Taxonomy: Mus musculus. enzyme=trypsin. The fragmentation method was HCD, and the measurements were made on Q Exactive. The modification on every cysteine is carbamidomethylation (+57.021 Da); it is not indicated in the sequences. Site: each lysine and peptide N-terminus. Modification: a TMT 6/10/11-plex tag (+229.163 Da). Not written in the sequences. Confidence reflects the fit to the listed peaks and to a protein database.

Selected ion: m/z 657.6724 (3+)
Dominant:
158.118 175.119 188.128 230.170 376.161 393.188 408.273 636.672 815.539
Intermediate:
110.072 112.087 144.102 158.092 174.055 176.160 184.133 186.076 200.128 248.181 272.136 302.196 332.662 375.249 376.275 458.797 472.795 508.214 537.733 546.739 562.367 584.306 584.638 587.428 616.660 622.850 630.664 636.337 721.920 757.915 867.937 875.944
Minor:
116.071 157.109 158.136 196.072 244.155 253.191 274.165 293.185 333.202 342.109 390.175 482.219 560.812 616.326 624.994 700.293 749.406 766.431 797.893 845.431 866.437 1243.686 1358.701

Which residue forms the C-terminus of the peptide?
Residue: arginine (R).

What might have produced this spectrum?
* KLDEM[+15.9949]TDRDW[+31.9898]R: 0.90

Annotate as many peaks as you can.
Imm-R-NH3 112.087, y1-H2O 157.109, y1-NH3 158.092, y1 175.119, intact tag 230.170, y4++ 332.662, y2-NH3 376.161, y5++ 390.175, y2 393.188, b3++ 408.273, b4++ 472.795, y3 508.214, b1 587.428, precursor-CH4SO+++ 636.337, precursor-CH4SO+++ M+1 636.672, b3 815.539, b7-CH4SO 1243.686

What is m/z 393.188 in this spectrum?
m/z: 393.188 | Ion: y2 | Description: the last 2 residues (WR), charge 1+

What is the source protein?
Probable ATP-dependent RNA helicase DDX23 (Ddx23, D3Z0M9), residues 360 to 370.

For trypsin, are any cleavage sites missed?
Yes, 2: after K1 and R8.